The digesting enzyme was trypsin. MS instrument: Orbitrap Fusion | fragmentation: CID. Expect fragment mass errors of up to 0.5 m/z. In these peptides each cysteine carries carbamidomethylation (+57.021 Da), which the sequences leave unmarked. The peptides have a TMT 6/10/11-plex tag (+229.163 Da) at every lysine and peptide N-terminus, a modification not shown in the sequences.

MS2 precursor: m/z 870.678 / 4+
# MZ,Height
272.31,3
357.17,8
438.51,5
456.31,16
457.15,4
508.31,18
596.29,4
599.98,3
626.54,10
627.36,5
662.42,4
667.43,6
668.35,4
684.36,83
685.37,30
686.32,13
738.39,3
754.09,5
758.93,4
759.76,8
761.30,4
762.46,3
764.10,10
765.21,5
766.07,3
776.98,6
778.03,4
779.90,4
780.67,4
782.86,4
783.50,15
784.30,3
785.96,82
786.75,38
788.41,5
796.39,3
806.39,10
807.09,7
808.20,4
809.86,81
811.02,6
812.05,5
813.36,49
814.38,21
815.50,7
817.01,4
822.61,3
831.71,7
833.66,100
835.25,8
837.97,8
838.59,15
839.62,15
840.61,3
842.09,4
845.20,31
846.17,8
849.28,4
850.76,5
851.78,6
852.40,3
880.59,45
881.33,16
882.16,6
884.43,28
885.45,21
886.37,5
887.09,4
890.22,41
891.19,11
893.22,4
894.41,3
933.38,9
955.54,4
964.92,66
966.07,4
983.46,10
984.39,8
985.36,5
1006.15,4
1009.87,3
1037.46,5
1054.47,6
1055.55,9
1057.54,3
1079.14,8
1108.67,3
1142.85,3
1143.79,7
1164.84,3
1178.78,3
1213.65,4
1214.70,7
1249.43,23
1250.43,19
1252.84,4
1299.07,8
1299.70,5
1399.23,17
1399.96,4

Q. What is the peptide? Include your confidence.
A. LGAEEERPGT(+79.97)PELAPAPMQAAAVAEPMPSPR
Probability: 99%

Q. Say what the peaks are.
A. y6 = 684.36; b16^2 = 964.92; y7 = 813.36; b13^2 = 845.20; y6 isotope = 685.37; y8 = 884.43; b22^2 = 1249.43; y7 isotope = 814.38; y4 = 456.31; y9 = 983.46; b10-H3PO4^2 = 626.54; b23^2 = 1299.07; y15^2 = 776.98; y10 = 1054.47; y4 isotope = 457.15; b21^2 = 1213.65; y2 = 272.31; b21-H3PO4^2 = 1164.84

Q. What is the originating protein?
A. SH3 and multiple ankyrin repeat domains protein 3 (Shank3, Q4ACU6), residues 1225 to 1255.

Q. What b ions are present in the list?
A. b13, b16, b21, b22 and b23.

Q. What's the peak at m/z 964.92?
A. Assignment for m/z 964.92: b16^2, i.e. the first 16 residues (LGAEEERPGTPELAPA), charge 2+.

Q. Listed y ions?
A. y2, y4, y6, y7, y8, y9, y10 and y15.